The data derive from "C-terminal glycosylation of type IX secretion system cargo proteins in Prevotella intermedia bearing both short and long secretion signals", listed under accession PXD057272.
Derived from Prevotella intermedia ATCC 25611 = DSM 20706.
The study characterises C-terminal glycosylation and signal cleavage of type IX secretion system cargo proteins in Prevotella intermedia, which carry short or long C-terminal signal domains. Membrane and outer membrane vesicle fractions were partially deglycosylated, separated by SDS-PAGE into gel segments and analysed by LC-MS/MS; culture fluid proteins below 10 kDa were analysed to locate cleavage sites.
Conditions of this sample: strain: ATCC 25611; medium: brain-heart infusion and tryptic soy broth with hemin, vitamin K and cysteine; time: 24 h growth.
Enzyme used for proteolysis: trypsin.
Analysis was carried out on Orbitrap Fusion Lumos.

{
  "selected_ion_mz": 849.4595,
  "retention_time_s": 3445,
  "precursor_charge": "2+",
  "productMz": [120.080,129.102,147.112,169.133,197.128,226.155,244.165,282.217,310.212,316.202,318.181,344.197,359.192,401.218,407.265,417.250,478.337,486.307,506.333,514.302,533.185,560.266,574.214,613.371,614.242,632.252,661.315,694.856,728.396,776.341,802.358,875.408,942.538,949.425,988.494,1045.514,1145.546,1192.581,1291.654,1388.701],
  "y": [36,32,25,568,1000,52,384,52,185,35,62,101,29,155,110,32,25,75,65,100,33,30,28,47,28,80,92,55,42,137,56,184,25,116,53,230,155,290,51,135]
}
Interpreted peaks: 120.080 imm F, 129.102 y1-H2O, 147.112 y1, 169.133 a2, 197.128 b2, 226.155 y2-H2O, 244.165 y2, 282.217 a3, 310.212 b3, 318.181 int. FGI, 344.197 int. PVF, 359.192 y3, 401.218 int. PVFG, 407.265 b4, 417.250 int. VFGI, 478.337 a5, 506.333 b5, 514.302 int. PVFGI, 560.266 y5, 613.371 int. PVFGIV, 661.315 y6, 694.856 y13^2, 776.341 y7, 875.408 y8, 988.494 y9, 1045.514 y10, 1192.581 y11, 1291.654 y12, 1388.701 y13
Likeliest peptide: [Delta:H(2)C(2)]-LGIPVFGIVDTNSDPK [probable]
Modified residues: an acetaldehyde adduct on the N-terminus; Calculated mass: 1696.9036 Da; Explained intensity: 87%; Bonds covered: 13 of 15; Source protein: Small ribosomal subunit protein uS2 (rpsB, A0A2G9IGJ8); Neutral mass: 1696.904 Da; Residues whose order the peaks leave open: L1-G2, N12-S13